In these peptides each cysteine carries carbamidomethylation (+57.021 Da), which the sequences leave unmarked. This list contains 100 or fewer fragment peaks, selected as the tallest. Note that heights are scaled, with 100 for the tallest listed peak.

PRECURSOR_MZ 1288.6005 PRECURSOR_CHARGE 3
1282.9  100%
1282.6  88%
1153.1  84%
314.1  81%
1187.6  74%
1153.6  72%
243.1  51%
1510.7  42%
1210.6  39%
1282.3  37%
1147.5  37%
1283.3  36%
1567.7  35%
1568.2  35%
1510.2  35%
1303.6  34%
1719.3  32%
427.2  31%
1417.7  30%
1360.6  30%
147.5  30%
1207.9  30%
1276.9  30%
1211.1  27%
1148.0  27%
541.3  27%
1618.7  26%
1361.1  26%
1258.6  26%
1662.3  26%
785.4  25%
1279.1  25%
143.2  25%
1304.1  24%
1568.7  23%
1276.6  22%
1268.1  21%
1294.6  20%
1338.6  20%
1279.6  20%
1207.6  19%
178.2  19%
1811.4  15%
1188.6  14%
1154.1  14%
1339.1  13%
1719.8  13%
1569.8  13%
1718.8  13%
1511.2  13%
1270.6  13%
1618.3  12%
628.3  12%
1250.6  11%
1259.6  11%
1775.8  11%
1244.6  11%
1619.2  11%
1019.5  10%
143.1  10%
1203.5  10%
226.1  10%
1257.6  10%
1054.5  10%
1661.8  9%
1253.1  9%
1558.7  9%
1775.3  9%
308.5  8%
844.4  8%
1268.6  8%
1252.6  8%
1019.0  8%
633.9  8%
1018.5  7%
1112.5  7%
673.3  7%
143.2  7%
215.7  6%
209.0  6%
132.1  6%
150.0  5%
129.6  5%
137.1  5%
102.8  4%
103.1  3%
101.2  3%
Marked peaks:
mz,ion
1019.5,y9
1187.6,y11
1258.6,y12
1569.8,y15
785.4,y15^2+
1019.0,y20^2+
1054.5,y21^2+
1153.6,y23^2+
1211.1,y24^2+
1268.6,y25^2+
1361.1,y27^2+
1417.7,y28^2+
1510.7,y30^2+
1568.2,y31^2+
1618.7,y32^2+
1662.3,y33^2+
1719.3,y34^2+
1775.8,y35^2+
1811.4,y36^2+
1207.9,y36^3+
1250.6,y37^3+
243.1,b2
314.1,b3
427.2,b4
541.3,b5
628.3,b6
844.4,b8
1257.6,b12
1558.7,b15
1112.5,b22^2+
1148.0,b23^2+
1253.1,b25^2+
1303.6,b26^2+
1339.1,b27^2+
226.1,b2-NH3
1294.6,b26-H2O^2+
1282.9,p-H2O^3+
1188.6,y11 13C
1259.6,y12 13C
Putative IDs:
1. NQALNSTN(+0.98)GELNADDPTAGHSN(+0.98)APITAPAEVEVADETK | highly likely, 90%
2. NQALNSTN(+0.98)GELN(+0.98)ADDPTAGHSNAPITAPAEVEVADETK | less likely, 5%
PTMs: deamidation on N8 and deamidation on N22 | Chemical formula: C159H251N45O67 | Error: +4.7 ppm | Matched intensity: 53% | Bond coverage: 22 of 37 | Stretches of unproven order: G9-E10, P16-T17, G19-N22, P24-I25, P28-A29, E30-K38

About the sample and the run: The instrument in this experiment was Orbitrap Fusion ETD; ions were fragmented by HCD. MS2 resolution: low (0.5 m/z tolerance). The sample consists of synthetic peptides.